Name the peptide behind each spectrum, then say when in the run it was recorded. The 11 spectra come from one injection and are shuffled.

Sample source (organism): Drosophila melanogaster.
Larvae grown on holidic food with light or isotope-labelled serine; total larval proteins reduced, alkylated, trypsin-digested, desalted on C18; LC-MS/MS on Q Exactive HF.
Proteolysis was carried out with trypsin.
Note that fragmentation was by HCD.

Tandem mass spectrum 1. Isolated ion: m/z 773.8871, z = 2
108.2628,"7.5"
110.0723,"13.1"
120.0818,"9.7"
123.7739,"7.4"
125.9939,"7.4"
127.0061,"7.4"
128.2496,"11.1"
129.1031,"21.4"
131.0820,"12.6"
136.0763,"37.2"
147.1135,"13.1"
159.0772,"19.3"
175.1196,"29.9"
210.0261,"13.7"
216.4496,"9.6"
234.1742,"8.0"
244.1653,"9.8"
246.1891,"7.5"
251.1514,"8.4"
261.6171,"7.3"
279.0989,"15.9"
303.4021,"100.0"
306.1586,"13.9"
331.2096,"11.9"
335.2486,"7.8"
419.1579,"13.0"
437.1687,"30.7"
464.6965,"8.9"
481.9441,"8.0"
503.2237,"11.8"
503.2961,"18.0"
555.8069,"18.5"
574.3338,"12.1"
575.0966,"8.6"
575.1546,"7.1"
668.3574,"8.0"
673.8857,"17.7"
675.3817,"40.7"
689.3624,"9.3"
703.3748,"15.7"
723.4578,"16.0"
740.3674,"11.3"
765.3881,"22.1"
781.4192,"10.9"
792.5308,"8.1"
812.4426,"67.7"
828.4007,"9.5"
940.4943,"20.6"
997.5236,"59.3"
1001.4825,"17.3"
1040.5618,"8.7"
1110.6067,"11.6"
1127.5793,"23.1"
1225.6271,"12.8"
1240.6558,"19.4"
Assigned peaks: [(175.1196, "y1 +R"), (331.2096, "y3 +GV"), (503.2961, "y5 +AT"), (574.3338, "y6 +A"), (675.3817, "y7 +T"), (812.4426, "y8 +H"), (940.4943, "y9 +Q"), (997.5236, "y10 +G"), (1110.6067, "y11 +L"), (555.8069, "y11++"), (1225.6271, "y12 +D"), (159.0772, "b2 +SA"), (437.1687, "b4 +YD"), (419.1579, "b4-H2O"), (131.0820, "a2"), (279.0989, "internal YD"), (110.0723, "Imm-H"), (136.0763, "Imm-Y")]
Candidates, best first:
- SAYDLGQHTAATGVR [99%]
Recorded at 67.0 min

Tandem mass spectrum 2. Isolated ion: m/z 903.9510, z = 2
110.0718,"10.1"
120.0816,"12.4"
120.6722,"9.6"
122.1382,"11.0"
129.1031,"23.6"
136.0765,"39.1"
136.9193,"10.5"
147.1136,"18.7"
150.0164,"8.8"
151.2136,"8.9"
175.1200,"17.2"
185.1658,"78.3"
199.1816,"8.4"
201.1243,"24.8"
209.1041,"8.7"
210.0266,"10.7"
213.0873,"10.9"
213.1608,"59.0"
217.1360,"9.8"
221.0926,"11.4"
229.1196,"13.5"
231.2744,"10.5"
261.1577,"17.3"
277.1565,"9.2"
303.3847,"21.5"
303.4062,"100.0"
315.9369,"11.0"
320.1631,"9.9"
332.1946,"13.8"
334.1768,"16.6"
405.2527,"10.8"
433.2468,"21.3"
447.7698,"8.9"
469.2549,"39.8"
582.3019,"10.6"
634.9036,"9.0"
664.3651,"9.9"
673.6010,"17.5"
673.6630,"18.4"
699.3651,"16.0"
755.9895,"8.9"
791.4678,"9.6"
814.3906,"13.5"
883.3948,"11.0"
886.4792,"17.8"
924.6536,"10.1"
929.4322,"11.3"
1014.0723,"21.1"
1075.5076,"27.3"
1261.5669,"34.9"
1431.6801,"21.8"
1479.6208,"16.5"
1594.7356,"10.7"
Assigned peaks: [(147.1136, "y1 +K"), (261.1577, "y2 +N"), (332.1946, "y3 +A"), (469.2549, "y4 +H"), (699.3651, "y6 +MV"), (814.3906, "y7 +D"), (1075.5076, "y9 +FN"), (1261.5669, "y11 +GE"), (1431.6801, "y13 +GL"), (1594.7356, "y14 +Y"), (213.1608, "b2 +VI"), (433.2468, "b4 +YG"), (129.1031, "y1-H2O"), (185.1658, "a2"), (405.2527, "a4"), (209.1041, "internal HA"), (221.0926, "internal YG"), (277.1565, "internal IY"), (334.1768, "internal IYG"), (110.0718, "Imm-H"), (120.0816, "Imm-F"), (136.0765, "Imm-Y")]
Candidates, best first:
- VIYGLGEFNDMVHANK [99%]
Recorded at 117.1 min

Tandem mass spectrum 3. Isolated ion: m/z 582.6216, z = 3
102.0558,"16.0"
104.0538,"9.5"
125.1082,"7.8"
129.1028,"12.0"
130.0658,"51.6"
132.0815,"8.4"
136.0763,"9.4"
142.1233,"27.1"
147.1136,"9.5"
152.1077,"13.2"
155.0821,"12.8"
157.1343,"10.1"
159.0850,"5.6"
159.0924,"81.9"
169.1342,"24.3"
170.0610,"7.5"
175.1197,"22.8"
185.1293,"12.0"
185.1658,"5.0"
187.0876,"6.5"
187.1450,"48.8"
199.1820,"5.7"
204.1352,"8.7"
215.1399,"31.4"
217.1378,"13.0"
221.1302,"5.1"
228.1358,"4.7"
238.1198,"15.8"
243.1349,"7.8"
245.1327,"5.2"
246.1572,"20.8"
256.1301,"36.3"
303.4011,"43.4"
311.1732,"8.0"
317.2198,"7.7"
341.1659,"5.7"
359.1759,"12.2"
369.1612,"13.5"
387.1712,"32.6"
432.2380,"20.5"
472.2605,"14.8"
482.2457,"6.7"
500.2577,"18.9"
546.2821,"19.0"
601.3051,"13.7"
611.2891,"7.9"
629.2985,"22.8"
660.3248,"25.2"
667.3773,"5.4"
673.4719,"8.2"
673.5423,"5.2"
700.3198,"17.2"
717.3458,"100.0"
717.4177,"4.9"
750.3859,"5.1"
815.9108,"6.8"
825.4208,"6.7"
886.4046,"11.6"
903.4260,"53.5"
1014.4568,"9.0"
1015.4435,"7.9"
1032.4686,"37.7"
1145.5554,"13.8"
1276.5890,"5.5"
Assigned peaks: [(175.1197, "y1 +R"), (246.1572, "y2 +A"), (432.2380, "y3 +W"), (546.2821, "y4 +N"), (660.3248, "y5 +N"), (717.3458, "y6 +G"), (359.1759, "y6++"), (903.4260, "y7 +W"), (1032.4686, "y8 +E"), (1145.5554, "y9 +I"), (1276.5890, "y10 +M"), (215.1399, "b2 +LT"), (601.3051, "b6"), (700.3198, "y6-NH3"), (886.4046, "y7-NH3"), (1014.4568, "y8-H2O"), (1015.4435, "y8-NH3"), (825.4208, "b8-H2O"), (187.1450, "a2"), (155.0821, "internal PG"), (217.1378, "internal MI-CO"), (238.1198, "internal TPG-H2O"), (243.1349, "internal IE"), (245.1327, "internal MI"), (256.1301, "internal TPG"), (387.1712, "internal PGTM"), (500.2577, "internal PGTMI"), (629.2985, "internal PGTMIE"), (102.0558, "Imm-E"), (104.0538, "Imm-M"), (159.0924, "Imm-W")]
Candidates, best first:
- LTPGTMIEWGNNWAR [99%]
Recorded at 127.4 min

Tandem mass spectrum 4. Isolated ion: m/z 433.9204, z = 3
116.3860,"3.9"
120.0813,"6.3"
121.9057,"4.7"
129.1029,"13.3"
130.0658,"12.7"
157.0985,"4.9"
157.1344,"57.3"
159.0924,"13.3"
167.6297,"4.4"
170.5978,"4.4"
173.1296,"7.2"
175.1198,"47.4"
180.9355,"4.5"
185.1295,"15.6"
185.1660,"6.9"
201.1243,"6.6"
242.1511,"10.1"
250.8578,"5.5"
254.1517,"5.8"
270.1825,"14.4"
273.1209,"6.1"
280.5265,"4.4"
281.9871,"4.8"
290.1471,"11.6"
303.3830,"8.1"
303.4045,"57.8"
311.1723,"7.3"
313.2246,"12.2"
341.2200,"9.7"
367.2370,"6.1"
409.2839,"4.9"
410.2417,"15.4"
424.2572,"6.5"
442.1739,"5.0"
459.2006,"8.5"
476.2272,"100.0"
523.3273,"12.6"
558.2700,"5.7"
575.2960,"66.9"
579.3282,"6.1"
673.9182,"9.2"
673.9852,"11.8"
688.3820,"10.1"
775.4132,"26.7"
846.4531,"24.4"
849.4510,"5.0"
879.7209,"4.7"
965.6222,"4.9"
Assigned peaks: [(175.1198, "y1 +R"), (290.1471, "y2 +D"), (476.2272, "y3 +W"), (575.2960, "y4 +V"), (688.3820, "y5 +L"), (775.4132, "y6 +S"), (846.4531, "y7 +A"), (410.2417, "y11+++"), (185.1295, "b2 +AL"), (242.1511, "b3 +G"), (341.2200, "b4 +V"), (273.1209, "y2-NH3"), (459.2006, "y3-NH3"), (558.2700, "y4-NH3"), (157.1344, "a2"), (313.2246, "a4"), (129.1029, "internal GV-CO"), (157.0985, "internal GV"), (173.1296, "internal SL-CO"), (201.1243, "internal SL"), (270.1825, "internal LGV"), (159.0924, "Imm-W")]
Candidates, best first:
- ALGVLASLVWDR [99%]
Recorded at 138.1 min

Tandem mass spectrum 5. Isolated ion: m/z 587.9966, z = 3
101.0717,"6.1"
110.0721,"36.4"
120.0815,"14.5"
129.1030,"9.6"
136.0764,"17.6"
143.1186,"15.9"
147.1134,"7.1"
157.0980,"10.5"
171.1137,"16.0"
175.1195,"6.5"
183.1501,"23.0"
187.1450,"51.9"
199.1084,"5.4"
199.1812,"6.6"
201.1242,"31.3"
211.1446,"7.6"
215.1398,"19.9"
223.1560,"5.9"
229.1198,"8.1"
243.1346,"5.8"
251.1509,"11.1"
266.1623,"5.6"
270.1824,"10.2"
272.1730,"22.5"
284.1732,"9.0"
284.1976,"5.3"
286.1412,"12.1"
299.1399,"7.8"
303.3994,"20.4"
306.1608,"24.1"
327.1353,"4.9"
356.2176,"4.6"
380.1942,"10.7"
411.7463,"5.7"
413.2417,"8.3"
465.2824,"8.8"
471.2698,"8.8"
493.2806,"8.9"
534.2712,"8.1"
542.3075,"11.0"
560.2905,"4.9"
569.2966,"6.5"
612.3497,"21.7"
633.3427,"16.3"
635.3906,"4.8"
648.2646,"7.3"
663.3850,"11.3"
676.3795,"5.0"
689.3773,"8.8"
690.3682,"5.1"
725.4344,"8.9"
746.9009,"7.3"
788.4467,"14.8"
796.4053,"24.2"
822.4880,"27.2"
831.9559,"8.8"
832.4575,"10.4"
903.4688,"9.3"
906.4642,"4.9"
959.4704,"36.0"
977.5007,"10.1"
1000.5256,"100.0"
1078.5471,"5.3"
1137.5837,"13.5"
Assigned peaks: [(175.1195, "y1 +R"), (272.1730, "y2 +P"), (471.2698, "y4 +AQ"), (542.3075, "y5 +A"), (689.3773, "y6 +F"), (788.4467, "y7 +V"), (903.4688, "y8 +D"), (1000.5256, "y9 +P"), (1137.5837, "y10 +H"), (569.2966, "y10++"), (746.9009, "y13++ +IEL"), (831.9559, "y15++ +GL"), (157.0980, "b2 +VG"), (270.1824, "b3 +L"), (560.2905, "y10-H2O++"), (129.1030, "a2"), (284.1976, "internal GLI"), (356.2176, "internal LIE"), (380.1942, "internal ELH"), (413.2417, "internal GLIE"), (493.2806, "internal IELH"), (101.0717, "Imm-Q"), (110.0721, "Imm-H"), (120.0815, "Imm-F"), (832.4575, "y15++ 13C")]
Candidates, best first:
- VGLIELHPDVFAAQPR [99%]
Recorded at 117.4 min

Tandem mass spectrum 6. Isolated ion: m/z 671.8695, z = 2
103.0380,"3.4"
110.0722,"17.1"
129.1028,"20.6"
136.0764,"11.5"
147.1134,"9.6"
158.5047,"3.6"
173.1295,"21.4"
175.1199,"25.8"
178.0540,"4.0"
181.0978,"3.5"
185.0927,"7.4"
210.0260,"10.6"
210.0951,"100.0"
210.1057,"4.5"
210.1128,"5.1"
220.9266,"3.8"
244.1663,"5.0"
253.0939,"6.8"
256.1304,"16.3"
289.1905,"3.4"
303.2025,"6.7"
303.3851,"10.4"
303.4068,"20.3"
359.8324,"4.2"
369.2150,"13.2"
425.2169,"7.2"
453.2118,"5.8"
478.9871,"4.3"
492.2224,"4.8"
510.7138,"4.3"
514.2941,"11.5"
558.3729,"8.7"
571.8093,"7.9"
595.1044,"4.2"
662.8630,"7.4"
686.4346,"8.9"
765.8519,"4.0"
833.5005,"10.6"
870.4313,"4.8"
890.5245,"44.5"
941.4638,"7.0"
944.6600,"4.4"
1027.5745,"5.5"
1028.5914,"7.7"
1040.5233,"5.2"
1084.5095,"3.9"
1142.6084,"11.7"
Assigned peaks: [(175.1199, "y1 +R"), (558.3729, "y5"), (686.4346, "y6 +Q"), (833.5005, "y7 +F"), (890.5245, "y8 +G"), (1027.5745, "y9 +H"), (514.2941, "y9++"), (1142.6084, "y10 +D"), (571.8093, "y10++"), (453.2118, "b4"), (941.4638, "b9"), (1040.5233, "b10 +V"), (492.2224, "b5-H2O"), (173.1295, "a2"), (425.2169, "a4"), (662.8630, "precursor-H2O++"), (110.0722, "Imm-H")]
Candidates, best first:
- TVDHGFQGVVKR [99%]
Recorded at 59.1 min

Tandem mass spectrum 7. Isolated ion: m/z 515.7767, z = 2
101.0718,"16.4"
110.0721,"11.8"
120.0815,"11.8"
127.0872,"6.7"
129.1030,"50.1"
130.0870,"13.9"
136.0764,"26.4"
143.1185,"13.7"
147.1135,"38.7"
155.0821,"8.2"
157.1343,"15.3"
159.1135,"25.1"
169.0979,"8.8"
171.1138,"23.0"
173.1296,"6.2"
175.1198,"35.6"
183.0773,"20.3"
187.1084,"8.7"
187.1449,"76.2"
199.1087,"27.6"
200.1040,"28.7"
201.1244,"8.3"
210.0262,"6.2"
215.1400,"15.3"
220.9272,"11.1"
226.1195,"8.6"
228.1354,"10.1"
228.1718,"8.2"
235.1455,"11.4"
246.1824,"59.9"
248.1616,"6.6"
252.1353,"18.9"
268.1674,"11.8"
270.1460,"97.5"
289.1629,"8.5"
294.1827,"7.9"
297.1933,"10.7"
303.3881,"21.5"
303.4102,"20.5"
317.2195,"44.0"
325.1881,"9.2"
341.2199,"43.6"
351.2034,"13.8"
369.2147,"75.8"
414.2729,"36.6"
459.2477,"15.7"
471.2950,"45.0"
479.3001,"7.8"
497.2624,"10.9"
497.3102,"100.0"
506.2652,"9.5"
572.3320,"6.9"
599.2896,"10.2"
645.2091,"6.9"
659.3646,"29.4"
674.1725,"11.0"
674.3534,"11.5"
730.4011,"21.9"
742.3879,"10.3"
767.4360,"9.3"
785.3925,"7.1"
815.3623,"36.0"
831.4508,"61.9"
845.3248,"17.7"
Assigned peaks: [(175.1198, "y1 +R"), (459.2477, "y3 +FH"), (572.3320, "y4 +I"), (659.3646, "y5 +S"), (730.4011, "y6 +A"), (831.4508, "y7 +T"), (200.1040, "b2 +AQ"), (183.0773, "b2-NH3"), (101.0718, "Imm-Q"), (110.0721, "Imm-H"), (120.0815, "Imm-F")]
Candidates, best first:
- AQTASIFHR [99%]
Recorded at 64.0 min

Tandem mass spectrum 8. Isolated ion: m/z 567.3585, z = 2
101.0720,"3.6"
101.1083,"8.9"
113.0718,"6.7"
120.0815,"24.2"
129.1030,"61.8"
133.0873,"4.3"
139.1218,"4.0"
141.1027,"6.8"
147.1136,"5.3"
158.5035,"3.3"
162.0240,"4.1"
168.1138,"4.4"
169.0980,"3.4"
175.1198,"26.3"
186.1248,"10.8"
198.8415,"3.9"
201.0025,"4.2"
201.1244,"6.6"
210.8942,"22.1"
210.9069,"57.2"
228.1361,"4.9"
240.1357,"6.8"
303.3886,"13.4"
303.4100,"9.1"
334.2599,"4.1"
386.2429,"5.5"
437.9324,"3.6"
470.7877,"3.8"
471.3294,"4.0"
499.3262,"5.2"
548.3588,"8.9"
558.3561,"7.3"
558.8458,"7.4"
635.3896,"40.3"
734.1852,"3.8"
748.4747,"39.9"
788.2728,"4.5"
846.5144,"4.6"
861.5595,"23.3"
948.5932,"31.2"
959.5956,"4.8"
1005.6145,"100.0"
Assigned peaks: [(175.1198, "y1 +R"), (548.3588, "y4 +FLL"), (635.3896, "y5 +S"), (748.4747, "y6 +L"), (861.5595, "y7 +L"), (948.5932, "y8 +S"), (1005.6145, "y9 +G"), (186.1248, "b2 +KG"), (386.2429, "b4 +SL"), (499.3262, "b5 +L"), (846.5144, "b8 +SFL"), (959.5956, "b9 +L"), (168.1138, "b2-H2O"), (169.0980, "b2-NH3"), (101.1083, "a1"), (471.3294, "a5"), (558.3561, "precursor-H2O++"), (558.8458, "precursor-NH3++"), (201.1244, "internal SL"), (120.0815, "Imm-F")]
Candidates, best first:
- KGSLLSFLLR [99%]
Recorded at 136.0 min

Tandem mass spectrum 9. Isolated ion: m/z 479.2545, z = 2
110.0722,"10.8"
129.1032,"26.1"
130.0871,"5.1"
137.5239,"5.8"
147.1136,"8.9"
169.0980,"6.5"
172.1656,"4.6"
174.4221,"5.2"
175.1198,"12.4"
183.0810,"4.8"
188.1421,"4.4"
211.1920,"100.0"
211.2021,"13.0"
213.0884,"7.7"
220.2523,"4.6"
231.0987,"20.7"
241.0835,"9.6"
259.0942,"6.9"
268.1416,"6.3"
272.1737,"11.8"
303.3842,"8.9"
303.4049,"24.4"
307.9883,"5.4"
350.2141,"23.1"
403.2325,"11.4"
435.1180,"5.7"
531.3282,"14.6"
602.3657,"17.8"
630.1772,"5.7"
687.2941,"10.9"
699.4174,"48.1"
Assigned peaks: [(175.1198, "y1 +R"), (403.2325, "y3 +VE"), (531.3282, "y4 +K"), (602.3657, "y5 +A"), (699.4174, "y6 +P"), (350.2141, "y6++"), (259.0942, "b2 +EE"), (241.0835, "b2-H2O"), (231.0987, "a2")]
Candidates, best first:
- EEPAKVER [99%]
Recorded at 35.3 min

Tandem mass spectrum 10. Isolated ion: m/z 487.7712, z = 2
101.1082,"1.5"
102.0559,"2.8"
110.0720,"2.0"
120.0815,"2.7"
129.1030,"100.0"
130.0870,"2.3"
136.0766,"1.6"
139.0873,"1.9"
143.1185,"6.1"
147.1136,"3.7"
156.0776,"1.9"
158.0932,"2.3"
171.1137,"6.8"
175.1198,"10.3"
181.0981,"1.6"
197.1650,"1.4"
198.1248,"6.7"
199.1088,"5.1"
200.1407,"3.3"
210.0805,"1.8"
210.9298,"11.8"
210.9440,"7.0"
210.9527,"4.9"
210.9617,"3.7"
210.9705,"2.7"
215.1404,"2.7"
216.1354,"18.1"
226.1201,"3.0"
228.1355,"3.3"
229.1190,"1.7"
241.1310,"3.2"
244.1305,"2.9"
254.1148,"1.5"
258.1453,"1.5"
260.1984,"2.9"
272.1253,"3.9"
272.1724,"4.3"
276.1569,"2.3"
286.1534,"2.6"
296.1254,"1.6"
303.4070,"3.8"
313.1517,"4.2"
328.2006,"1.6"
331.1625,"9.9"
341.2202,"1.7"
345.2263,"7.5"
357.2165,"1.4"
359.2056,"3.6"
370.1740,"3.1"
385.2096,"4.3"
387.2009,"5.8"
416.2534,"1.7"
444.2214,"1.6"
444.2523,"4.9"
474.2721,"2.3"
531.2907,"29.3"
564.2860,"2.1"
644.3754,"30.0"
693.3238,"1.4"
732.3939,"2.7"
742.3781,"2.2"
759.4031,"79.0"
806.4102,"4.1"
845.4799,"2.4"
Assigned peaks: [(175.1198, "y1 +R"), (345.2263, "y3 +GI"), (474.2721, "y4 +E"), (531.2907, "y5 +G"), (644.3754, "y6 +L"), (759.4031, "y7 +D"), (216.1354, "b2 +SK"), (331.1625, "b3 +D"), (444.2523, "b4 +L"), (158.0932, "y1-NH3"), (328.2006, "y3-NH3"), (742.3781, "y7-NH3"), (198.1248, "b2-H2O"), (199.1088, "b2-NH3"), (313.1517, "b3-H2O"), (416.2534, "a4"), (143.1185, "internal LG-CO"), (171.1137, "internal LG"), (229.1190, "internal DL"), (244.1305, "internal KD"), (357.2165, "internal KDL"), (101.1082, "Imm-K"), (102.0559, "Imm-E")]
Candidates, best first:
- SKDLGEGIR [99%]
Recorded at 50.0 min

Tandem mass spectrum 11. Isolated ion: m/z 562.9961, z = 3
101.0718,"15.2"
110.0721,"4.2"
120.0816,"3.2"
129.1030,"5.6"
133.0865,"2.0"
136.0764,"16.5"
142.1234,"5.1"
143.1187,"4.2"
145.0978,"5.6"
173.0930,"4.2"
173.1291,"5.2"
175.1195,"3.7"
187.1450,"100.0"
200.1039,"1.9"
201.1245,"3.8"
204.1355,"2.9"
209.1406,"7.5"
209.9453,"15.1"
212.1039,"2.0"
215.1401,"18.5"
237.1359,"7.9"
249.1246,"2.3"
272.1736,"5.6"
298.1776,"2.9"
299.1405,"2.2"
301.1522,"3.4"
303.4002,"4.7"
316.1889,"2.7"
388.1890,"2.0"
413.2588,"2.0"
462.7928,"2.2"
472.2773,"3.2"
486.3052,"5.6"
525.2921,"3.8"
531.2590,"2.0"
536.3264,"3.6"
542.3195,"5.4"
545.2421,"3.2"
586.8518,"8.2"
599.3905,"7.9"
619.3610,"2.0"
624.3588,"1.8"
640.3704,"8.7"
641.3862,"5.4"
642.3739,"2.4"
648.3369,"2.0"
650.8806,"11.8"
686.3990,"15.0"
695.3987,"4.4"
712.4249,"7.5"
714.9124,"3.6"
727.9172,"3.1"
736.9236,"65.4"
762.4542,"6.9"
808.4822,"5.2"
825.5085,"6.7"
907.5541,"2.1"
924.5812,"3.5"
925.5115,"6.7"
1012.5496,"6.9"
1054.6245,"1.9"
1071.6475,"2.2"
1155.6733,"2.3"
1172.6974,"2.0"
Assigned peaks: [(175.1195, "y1 +R"), (272.1736, "y2 +P"), (542.3195, "y5 +GGR"), (641.3862, "y6 +V"), (712.4249, "y7 +A"), (825.5085, "y8 +I"), (413.2588, "y8++"), (924.5812, "y9 +V"), (462.7928, "y9++"), (1071.6475, "y10 +F"), (536.3264, "y10++"), (1172.6974, "y11 +T"), (586.8518, "y11++"), (650.8806, "y12++ +Q"), (686.3990, "y13++ +A"), (736.9236, "y14++ +T"), (215.1401, "b2 +TI"), (316.1889, "b3 +T"), (525.2921, "y5-NH3"), (624.3588, "y6-NH3"), (695.3987, "y7-NH3"), (808.4822, "y8-NH3"), (907.5541, "y9-NH3"), (1054.6245, "y10-NH3"), (1155.6733, "y11-NH3"), (642.3739, "y12-NH3++"), (727.9172, "y14-H2O++"), (298.1776, "b3-H2O"), (187.1450, "a2"), (145.0978, "internal TA-CO"), (173.0930, "internal TA"), (200.1039, "internal AQ"), (249.1246, "internal TF"), (301.1522, "internal TAQ"), (101.0718, "Imm-Q"), (120.0816, "Imm-F")]
Candidates, best first:
- TITAQTFVIAVGGRPR [99%]
Recorded at 110.3 min